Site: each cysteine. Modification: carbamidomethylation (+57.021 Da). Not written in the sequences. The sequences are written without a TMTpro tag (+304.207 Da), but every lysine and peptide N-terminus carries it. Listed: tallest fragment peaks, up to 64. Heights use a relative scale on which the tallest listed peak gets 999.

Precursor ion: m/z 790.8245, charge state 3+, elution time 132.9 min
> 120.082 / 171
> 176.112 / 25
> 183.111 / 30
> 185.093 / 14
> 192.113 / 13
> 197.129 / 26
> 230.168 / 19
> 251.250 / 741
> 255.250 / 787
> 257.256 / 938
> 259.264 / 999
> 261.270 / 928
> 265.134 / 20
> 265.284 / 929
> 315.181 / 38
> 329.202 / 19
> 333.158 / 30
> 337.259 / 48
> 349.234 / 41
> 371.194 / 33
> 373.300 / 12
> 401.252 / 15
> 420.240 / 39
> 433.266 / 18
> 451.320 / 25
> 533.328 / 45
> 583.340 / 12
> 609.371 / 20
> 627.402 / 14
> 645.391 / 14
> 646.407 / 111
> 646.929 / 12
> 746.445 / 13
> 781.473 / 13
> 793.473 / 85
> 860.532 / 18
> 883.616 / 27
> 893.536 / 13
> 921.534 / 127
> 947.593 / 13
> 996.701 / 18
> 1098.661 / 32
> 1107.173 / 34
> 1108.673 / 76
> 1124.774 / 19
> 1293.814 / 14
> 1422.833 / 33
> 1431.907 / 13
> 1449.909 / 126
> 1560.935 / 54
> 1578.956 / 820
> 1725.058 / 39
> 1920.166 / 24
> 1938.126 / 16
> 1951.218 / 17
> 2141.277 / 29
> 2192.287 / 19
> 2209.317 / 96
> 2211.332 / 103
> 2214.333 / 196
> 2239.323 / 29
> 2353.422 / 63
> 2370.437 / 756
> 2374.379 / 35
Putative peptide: DLLFQPVEQLKK
P(correct): 90%
Alternative assignments: none close
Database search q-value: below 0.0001
Stretches of unproven order: P6-V7
Peak assignments: {"precursor": 2370.44, "Imm-F": 120.08, "b5": 921.53, "y7": 1449.91, "b3": 646.41, "b4": 793.47, "y8-NH3": 1560.94, "b2": 533.33, "b1": 420.24, "y9": 1725.06, "y2": 883.62, "y1": 451.32, "b11": 1920.17, "y4": 1124.77, "y3": 996.70, "y11": 1951.22, "y5++": 627.40, "y7-H2O": 1431.91, "a5": 893.54}

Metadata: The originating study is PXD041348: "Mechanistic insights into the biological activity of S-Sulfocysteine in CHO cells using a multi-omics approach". Derived from Cricetulus griseus. Sample conditions: run type: fraction series; strain: CHO-K1 GS; material: cells; extract: tryptic peptides, high pH reversed-phase fraction; fraction: fraction 4. The proteins were cleaved with trypsin. Data acquired on timsTOF Pro.